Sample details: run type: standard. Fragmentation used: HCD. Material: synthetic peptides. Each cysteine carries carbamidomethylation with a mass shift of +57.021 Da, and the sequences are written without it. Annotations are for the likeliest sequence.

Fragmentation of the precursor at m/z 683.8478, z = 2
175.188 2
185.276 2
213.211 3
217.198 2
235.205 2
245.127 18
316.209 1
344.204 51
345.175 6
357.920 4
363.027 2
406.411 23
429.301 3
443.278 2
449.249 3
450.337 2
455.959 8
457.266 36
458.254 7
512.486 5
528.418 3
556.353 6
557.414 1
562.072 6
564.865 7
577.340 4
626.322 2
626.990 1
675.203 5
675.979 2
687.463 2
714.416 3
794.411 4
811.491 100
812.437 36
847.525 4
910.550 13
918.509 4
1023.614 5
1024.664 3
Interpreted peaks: b8 (918.509)
Shortlist: {"DEVLVPHKNCR": "60%"}